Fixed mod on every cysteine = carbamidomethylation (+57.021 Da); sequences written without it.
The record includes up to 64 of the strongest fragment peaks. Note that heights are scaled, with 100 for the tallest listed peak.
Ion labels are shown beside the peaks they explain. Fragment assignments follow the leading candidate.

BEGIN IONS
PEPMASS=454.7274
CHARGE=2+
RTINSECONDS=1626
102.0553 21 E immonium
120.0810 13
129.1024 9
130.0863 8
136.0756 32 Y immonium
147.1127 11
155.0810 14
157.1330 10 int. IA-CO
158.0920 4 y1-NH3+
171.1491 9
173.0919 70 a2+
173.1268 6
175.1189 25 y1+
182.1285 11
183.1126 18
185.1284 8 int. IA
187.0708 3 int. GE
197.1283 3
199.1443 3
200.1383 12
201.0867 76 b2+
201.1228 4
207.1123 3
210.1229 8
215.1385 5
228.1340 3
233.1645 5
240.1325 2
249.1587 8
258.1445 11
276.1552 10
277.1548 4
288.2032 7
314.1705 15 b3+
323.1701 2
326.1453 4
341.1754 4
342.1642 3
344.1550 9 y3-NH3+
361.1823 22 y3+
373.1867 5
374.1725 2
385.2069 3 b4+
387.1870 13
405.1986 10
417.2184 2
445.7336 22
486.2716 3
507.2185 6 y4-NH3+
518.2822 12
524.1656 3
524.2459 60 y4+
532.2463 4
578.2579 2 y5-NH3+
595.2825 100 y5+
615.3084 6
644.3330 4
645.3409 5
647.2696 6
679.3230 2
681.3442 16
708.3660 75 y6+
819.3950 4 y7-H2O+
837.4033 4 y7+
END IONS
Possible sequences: {"AEIAYGER": 0.99}
Modified residues: none
Formula: C39H61N11O14
Theoretical neutral mass: 907.4399 Da
Error: +0.3 ppm
Share of listed intensity explained: 64%
Stretches of unproven order: G6-E7

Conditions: Material from Marchantia polymorpha was analysed. Sample details: run type: fraction series; material: thallus with rhizoids; pooled conditions: Tak-1, Tak-2, Mpfer-1, Mpmri-1; extract: strong cation exchange fractionation; fraction: SCX fraction 5. Digestion enzyme: trypsin. The instrument was Q Exactive Plus, and the fragmentation method was HCD.